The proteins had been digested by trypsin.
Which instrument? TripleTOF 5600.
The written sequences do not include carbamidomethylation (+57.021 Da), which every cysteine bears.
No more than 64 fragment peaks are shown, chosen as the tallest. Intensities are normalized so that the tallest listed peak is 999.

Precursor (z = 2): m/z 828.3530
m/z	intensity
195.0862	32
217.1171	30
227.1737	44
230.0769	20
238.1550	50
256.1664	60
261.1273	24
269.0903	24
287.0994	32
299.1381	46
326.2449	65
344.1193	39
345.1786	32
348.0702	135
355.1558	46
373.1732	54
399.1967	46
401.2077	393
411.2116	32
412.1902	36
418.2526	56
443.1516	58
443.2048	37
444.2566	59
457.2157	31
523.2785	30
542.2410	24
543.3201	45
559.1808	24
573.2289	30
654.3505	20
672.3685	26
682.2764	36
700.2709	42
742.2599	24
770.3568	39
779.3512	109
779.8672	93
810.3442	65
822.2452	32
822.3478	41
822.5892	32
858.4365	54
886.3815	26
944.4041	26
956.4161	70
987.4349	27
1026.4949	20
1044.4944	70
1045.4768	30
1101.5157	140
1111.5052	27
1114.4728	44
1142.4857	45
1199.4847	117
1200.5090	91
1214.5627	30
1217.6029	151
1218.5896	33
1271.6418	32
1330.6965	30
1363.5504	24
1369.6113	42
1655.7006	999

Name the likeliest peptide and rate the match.
NGDGLGGEWEVVS[+79.9663]EK
How sure: 0.99

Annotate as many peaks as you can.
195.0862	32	n/a
217.1171	30	n/a
227.1737	44	n/a
230.0769	20	internal GDG
238.1550	50	n/a
256.1664	60	n/a
261.1273	24	n/a
269.0903	24	b3-H2O
287.0994	32	b3
299.1381	46	n/a
326.2449	65	n/a
344.1193	39	b4
345.1786	32	y3-H3PO4
348.0702	135	n/a
355.1558	46	n/a
373.1732	54	n/a
399.1967	46	n/a
401.2077	393	n/a
411.2116	32	n/a
412.1902	36	n/a
418.2526	56	n/a
443.1516	58	y3
443.2048	37	n/a
444.2566	59	n/a
457.2157	31	n/a
523.2785	30	n/a
542.2410	24	n/a
543.3201	45	y5-H3PO4
559.1808	24	n/a
573.2289	30	n/a
654.3505	20	n/a
672.3685	26	y6-H3PO4
682.2764	36	b8-H2O
700.2709	42	n/a
742.2599	24	n/a
770.3568	39	n/a
779.3512	109	prec-H3PO4^2+
779.8672	93	n/a
810.3442	65	n/a
822.2452	32	n/a
822.3478	41	n/a
822.5892	32	n/a
858.4365	54	y7-H3PO4
886.3815	26	b9
944.4041	26	n/a
956.4161	70	y7
987.4349	27	n/a
1026.4949	20	n/a
1044.4944	70	y9-H3PO4
1045.4768	30	n/a
1101.5157	140	y10-H3PO4
1111.5052	27	n/a
1114.4728	44	b11
1142.4857	45	y9
1199.4847	117	y10
1200.5090	91	n/a
1214.5627	30	n/a
1217.6029	151	n/a
1218.5896	33	n/a
1271.6418	32	y12-H3PO4
1330.6965	30	n/a
1363.5504	24	n/a
1369.6113	42	y12
1655.7006	999	prec